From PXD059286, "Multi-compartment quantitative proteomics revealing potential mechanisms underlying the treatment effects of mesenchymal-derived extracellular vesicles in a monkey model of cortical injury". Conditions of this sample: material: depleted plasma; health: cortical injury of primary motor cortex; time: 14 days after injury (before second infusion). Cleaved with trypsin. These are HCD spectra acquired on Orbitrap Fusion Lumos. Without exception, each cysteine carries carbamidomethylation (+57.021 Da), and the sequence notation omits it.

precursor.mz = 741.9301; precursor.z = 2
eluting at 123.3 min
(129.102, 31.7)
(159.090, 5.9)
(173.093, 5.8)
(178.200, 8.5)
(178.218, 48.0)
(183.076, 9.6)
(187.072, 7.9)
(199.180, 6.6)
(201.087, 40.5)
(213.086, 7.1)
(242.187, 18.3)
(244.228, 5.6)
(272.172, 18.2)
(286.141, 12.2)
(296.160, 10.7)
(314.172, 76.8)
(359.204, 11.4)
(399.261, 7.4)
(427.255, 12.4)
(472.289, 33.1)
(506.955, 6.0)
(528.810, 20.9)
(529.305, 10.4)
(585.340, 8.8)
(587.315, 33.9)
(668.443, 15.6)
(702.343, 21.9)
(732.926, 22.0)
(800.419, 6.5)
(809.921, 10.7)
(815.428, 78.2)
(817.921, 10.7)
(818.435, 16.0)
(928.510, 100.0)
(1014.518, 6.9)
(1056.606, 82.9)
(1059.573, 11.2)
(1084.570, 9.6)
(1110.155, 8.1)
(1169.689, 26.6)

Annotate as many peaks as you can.
m/z 928.510: y8
m/z 1056.606: y9
m/z 815.428: y7
m/z 314.172: b3
m/z 201.087: b2
m/z 587.315: y5
m/z 472.289: y4
m/z 1169.689: y10
m/z 732.926: parent-18^2+
m/z 702.343: y6
m/z 528.810: y9^2+
m/z 242.187: int(IK)
m/z 272.172: y2
m/z 427.255: b4
m/z 359.204: y3
m/z 296.160: b3-18
m/z 183.076: b2-18
m/z 399.261: a4
m/z 173.093: a2

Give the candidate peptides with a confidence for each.
EALIKILDDLSPR
Reliability: very strong